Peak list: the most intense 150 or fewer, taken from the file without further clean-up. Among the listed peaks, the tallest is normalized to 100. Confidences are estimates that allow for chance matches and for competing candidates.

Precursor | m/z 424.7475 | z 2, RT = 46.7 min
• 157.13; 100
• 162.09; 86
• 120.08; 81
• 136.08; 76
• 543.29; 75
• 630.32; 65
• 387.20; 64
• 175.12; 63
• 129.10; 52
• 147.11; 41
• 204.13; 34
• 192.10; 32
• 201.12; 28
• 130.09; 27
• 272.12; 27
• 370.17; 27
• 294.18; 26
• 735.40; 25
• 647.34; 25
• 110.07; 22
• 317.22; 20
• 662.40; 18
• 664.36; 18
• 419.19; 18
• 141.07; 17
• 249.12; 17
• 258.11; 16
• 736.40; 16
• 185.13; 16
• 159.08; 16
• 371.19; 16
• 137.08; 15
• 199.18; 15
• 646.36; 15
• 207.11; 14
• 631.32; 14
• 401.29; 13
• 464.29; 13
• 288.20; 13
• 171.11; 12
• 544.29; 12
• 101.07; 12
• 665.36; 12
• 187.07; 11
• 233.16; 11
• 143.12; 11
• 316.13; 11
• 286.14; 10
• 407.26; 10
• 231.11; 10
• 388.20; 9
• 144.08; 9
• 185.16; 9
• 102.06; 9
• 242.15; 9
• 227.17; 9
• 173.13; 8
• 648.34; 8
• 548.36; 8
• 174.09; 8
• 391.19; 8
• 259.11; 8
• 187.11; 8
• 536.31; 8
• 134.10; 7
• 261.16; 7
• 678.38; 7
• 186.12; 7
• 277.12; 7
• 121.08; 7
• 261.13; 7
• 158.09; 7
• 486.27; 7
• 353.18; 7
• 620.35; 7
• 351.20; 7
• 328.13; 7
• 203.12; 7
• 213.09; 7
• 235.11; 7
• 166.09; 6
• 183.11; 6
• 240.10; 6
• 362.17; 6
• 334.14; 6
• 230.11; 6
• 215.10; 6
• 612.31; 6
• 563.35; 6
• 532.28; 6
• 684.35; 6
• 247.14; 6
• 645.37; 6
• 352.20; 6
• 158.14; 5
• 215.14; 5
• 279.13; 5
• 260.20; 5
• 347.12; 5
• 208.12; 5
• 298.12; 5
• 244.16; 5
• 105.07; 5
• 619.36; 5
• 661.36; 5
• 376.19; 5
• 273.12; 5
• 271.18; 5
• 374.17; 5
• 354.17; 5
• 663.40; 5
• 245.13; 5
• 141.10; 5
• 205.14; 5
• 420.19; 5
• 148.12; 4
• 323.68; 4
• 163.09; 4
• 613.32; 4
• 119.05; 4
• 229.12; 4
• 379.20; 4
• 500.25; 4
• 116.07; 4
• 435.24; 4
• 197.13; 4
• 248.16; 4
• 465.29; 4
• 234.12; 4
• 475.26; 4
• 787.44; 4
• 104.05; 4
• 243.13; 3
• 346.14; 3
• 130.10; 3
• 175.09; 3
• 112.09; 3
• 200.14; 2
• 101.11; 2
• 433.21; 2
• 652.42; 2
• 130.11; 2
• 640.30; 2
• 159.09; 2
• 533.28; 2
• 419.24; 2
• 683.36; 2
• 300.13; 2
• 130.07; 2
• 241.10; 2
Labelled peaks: 101.11 imm K | 120.08 imm F | 121.08 imm F M+1 | 129.10 y1-H2O | 130.09 y1-NH3 | 143.12 a2 | 147.11 y1 | 148.12 y1 M+1 | 171.11 b2 | 186.12 y2-H2O | 187.11 y2-NH3 | 204.13 y2 | 205.14 y2 M+1 | 286.14 b3 | 317.22 y3 | 464.29 y4 | 465.29 y4 M+1 | 532.28 b5 | 533.28 b5 M+1 | 563.35 y5 | 645.37 b6 | 661.36 y6-NH3 | 678.38 y6 | 735.40 y7 | 736.40 y7 M+1
Matches:
- LGDVFIGK - 0.50
- LGDVFLGK - 0.50
Leucine and isoleucine cannot be told apart here.

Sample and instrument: Taxon: Drosophila melanogaster. Cleavage enzyme: trypsin. Acquisition: HCD on Q Exactive.